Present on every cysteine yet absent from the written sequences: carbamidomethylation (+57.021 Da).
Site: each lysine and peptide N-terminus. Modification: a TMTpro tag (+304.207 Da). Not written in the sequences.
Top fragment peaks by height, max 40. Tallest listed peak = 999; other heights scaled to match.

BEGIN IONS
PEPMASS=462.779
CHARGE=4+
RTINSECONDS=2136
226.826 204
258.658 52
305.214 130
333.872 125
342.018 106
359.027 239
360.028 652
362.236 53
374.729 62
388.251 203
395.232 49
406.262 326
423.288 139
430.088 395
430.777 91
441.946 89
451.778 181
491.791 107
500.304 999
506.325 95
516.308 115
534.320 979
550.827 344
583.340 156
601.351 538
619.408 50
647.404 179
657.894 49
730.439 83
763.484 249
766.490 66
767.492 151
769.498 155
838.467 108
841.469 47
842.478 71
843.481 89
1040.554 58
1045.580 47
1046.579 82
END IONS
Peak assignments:
* 451.778 = y_5^2+
* 500.304 = y_6^2+
* 333.872 = y_6^3+
* 550.827 = y_7^2+
* 601.351 = y_8^2+
* 657.894 = y_9^2+
* 406.262 = b_1
* 534.320 = b_2
* 647.404 = b_3
* 491.791 = y_6-NH3^2+
* 516.308 = b_2-H2O
* 730.439 = b_4-H2O
* 506.325 = a_2
* 619.408 = a_3
* 305.214 = whole tag
Peptide call: TQITTPSAHKR
Probability: 99%
Runners-up: n/a
Modifications: only the fixed ones | Elemental formula: C68[13C]14H140N20[15N]4O23 | Calculated monoisotopic mass: 1847.0874 Da | Bond coverage: 6 of 10 | From protein: Translation initiation factor IF-2 (infB, Q6MMS6) | Location: 377-387 | Protein's organism: Bdellovibrio bacteriovorus

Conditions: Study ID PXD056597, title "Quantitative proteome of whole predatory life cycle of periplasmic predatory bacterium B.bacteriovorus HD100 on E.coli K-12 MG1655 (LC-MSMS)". The biological material was derived from Bdellovibrio bacteriovorus HD100. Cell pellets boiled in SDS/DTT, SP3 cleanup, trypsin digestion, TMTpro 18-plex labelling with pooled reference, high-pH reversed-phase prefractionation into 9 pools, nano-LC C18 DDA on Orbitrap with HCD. Sample details: strain: HD100 and K-12 MG1655; material: cell pellet; genotype: wild type; medium: Ca/HEPES buffer. The protease here was trypsin. Measured on Orbitrap Fusion Lumos.